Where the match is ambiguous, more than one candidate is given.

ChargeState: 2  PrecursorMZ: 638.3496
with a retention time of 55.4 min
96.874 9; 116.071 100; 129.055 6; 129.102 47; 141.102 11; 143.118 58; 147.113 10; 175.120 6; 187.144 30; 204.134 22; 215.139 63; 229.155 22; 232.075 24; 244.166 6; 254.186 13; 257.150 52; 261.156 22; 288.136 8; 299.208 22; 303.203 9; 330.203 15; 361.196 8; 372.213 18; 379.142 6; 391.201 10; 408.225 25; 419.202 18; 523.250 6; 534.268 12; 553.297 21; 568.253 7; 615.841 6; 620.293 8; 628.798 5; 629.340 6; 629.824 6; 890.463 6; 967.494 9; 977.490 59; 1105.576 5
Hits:
1. [Carbamidomethyl]-LKSENSGSLVGK (0.85)
Precursor error: +1.3 ppm
Bond coverage: 6 of 11
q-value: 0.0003
Measured neutral mass: 1274.685 Da
Residues whose order the peaks leave open: E4-L9
Explained peaks: y1 at 147.113 | y2 at 204.134 | y3 at 303.203 | y9 at 890.463 | y10 at 977.490 | y11 at 1105.576 | y11²⁺ at 553.297 | b2 at 299.208 | y1-H2O at 129.102 | a1 at 143.118 | prec-H2O²⁺ at 629.340

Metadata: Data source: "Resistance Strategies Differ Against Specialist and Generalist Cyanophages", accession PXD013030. Sample details: organism: Synechococcus; treatment: cyanophage infection. The protein sample was treated with trypsin for digestion. MS/MS on Q Exactive, fragmentation by HCD.